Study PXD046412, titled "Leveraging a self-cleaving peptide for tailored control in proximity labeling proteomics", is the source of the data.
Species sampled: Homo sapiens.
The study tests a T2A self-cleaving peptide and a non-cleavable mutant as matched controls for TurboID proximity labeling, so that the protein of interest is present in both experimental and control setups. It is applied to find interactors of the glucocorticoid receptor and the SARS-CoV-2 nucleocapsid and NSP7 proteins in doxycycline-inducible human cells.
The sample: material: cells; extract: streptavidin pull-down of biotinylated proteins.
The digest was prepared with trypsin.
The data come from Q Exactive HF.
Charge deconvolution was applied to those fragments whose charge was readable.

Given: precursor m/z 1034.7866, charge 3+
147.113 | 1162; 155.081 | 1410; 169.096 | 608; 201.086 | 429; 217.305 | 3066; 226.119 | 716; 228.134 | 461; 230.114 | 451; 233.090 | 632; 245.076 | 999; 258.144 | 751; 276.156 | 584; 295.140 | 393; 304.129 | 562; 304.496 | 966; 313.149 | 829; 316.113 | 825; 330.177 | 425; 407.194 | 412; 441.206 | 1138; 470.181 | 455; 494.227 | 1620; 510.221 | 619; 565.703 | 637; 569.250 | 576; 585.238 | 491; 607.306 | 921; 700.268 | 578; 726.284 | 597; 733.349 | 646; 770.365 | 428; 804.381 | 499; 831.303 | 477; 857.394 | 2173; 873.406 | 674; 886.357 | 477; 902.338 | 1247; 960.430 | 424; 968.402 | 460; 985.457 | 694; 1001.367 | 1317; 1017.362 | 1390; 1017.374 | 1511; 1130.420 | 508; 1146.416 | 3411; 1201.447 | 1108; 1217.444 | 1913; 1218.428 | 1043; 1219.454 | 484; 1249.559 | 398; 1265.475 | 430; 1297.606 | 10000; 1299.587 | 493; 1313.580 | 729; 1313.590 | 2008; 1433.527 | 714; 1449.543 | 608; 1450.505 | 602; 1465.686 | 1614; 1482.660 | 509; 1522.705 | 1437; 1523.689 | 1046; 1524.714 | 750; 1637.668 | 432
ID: NSM(ox)HVDMADEAYSIGPAPSQQSYLSMEK
Reliability: moderate, 75%
Close rivals: NSMHVDM(ox)ADEAYSIGPAPSQQSYLSMEK (very low, 25%)
From protein: Methylcrotonoyl-CoA carboxylase subunit alpha, mitochondrial (MCCC1, Q96RQ3) | Taxon: Homo sapiens
Identified fragments, taking the likeliest candidate:
1297.606: y(11)
1146.416: b(10)
857.394: y(7)
1217.444: b(11)
494.227: y(4)
1465.686: y(13)
1017.374: b(9)
1522.705: y(14)
155.081: internal GP
902.338: b(8)
147.113: y(1)
441.206: internal PSQQ
245.076: internal DE
607.306: y(5)
313.149: internal PSQ
316.113: internal ADE
258.144: y(2)-H2O
985.457: y(8)
733.349: y(13)++
1449.543: b(13)-H2O
169.096: internal PA
1450.505: b(13)-NH3
276.156: y(2)
700.268: b(6)
585.238: b(5)
831.303: b(7)
1637.668: b(15)
201.086: internal EA
770.365: y(6)
407.194: y(3)
295.140: internal PSQ-H2O